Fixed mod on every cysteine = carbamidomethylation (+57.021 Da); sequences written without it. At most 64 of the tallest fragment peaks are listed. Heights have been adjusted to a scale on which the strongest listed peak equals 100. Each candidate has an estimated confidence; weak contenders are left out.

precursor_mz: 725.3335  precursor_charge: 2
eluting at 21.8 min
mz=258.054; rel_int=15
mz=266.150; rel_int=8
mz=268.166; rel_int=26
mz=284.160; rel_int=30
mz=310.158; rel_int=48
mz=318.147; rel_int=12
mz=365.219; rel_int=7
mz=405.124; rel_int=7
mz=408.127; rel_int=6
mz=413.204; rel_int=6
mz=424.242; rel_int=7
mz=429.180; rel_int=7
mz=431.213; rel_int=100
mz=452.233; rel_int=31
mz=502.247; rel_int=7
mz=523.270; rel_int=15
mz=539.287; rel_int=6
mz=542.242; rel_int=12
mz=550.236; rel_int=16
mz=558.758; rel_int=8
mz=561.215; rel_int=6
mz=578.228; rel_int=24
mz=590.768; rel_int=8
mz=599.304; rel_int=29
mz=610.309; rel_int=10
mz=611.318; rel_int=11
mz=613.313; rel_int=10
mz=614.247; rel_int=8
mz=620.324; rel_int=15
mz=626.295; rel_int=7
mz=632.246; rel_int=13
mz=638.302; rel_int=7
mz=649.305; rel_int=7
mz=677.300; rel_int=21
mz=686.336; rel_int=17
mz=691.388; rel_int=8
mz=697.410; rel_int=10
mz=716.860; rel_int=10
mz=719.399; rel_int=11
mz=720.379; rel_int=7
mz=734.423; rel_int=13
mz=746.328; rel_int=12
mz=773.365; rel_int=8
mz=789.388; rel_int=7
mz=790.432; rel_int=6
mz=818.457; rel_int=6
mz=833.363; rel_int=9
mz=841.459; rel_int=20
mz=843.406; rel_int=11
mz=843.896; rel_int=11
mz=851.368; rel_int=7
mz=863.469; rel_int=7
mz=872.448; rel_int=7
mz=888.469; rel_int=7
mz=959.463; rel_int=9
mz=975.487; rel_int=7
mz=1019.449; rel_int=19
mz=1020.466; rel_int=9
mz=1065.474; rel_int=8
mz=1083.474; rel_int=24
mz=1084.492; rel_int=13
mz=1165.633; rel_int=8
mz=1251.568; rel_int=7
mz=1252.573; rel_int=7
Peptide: MEM[+15.9949]GLVSSPAPVSE
Match probability: 0.55
Not ruled out: M[+15.9949]EMGLVSSPAPVSE (0.40)
Neutral mass: 1448.652 Da
Peak identities under the best match:
431.213,y4
284.160,int. PVS
599.304,y6
268.166,int. APV
578.228,b5
677.300,b6
1019.449,b10
686.336,y7
550.236,a5
746.328,b7-H2O
318.147,int. M[+15.9949]GL
833.363,b8-H2O
773.365,y8
266.150,int. PAP
649.305,a6
365.219,int. PAPV
872.448,y9
851.368,b8
502.247,y5
413.204,y4-H2O
408.127,b3

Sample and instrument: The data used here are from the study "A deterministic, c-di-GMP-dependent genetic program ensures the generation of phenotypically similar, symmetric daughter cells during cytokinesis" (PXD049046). Species sampled: Myxococcus xanthus. Protein cleavage by trypsin. Precursors were fragmented using HCD; instrument: Orbitrap Exploris 480.